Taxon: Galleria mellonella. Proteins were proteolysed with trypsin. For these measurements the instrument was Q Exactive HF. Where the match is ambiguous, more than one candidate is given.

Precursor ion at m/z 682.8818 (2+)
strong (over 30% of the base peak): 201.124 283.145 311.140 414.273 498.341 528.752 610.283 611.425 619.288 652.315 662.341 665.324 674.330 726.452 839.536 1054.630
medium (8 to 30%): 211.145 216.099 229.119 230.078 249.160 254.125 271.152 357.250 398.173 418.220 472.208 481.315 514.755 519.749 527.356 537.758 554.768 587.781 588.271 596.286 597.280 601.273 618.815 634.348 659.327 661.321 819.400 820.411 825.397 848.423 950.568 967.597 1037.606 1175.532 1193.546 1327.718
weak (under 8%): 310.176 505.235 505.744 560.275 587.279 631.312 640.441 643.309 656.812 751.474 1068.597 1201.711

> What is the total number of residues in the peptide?
The peptide is 11 residues long.

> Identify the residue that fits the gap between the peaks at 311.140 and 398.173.
The gap comes to 87.033. The residue that fits is serine (S), residue mass 87.032.

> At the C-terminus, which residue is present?
Arginine, i.e. R.

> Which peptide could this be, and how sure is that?
* YFSQLDLPLIR, 99%

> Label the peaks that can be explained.
  283.145 a2
  311.140 b2
  398.173 b3
  481.315 y4-NH3
  498.341 y4
  611.425 y5
  726.452 y6
  839.536 y7
  950.568 y8-NH3
  967.597 y8
  1037.606 y9-NH3
  1054.630 y9
  1201.711 y10